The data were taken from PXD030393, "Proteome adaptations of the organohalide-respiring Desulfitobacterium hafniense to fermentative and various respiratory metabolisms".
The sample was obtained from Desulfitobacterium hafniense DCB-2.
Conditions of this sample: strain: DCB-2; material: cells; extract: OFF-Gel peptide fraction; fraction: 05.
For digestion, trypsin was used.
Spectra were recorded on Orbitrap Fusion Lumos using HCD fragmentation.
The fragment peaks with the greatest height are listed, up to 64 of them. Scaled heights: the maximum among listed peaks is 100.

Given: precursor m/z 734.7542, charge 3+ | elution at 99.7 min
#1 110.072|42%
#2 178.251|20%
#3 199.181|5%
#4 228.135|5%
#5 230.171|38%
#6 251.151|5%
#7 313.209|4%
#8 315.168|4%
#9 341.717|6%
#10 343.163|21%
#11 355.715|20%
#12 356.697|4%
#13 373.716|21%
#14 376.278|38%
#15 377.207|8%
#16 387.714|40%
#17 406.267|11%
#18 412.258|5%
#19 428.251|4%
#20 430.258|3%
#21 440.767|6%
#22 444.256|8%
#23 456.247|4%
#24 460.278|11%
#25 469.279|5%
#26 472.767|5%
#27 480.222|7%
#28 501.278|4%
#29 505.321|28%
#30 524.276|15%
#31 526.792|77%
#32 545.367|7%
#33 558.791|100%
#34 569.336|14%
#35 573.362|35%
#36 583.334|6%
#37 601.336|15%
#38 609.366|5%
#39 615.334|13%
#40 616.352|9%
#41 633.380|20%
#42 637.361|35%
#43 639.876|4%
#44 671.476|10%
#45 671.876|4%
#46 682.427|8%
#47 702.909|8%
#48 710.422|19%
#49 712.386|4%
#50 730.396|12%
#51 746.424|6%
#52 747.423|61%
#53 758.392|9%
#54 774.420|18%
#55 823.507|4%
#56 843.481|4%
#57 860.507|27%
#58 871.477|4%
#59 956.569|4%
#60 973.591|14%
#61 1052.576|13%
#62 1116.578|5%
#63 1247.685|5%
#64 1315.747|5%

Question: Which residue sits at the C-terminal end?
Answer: Lysine, K.

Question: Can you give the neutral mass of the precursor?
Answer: In daltons, 2201.241, from (m/z − 1.00728) × 3.

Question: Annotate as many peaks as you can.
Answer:
376.278	y1
505.321	y2
633.380	y3
747.423	y4
860.507	y5
973.591	y6
1315.747	y10
377.207	b1
524.276	b2
637.361	b3
774.420	b4
387.714	b4(2+)
444.256	b5(2+)
472.767	b6(2+)
501.278	b7(2+)
1116.578	b8
558.791	b8(2+)
615.334	b9(2+)
671.876	b10(2+)
616.352	y3-NH3
730.396	y4-NH3
843.481	y5-NH3
956.569	y6-NH3
460.278	b2-CH4SO
573.362	b3-CH4SO
710.422	b4-CH4SO
823.507	b5-CH4SO
1052.576	b8-CH4SO
609.366	a3
746.424	a4
228.135	int IN
251.151	int LH
343.163	int LGGD
469.279	int LINQ
110.072	immonium H
230.171	tag ion

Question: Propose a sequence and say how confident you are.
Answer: [TMT6plex]-M[Oxidation]FLHLGGDILINQEK[TMT6plex]
Match probability: 99%
Also possible: n/a

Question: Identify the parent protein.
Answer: DUF370 domain-containing protein (Dhaf_0004, B8FXW9), residues 1 to 15.

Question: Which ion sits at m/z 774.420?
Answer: m/z 774.420: b4, the first 4 residues (MFLH), charge 1+.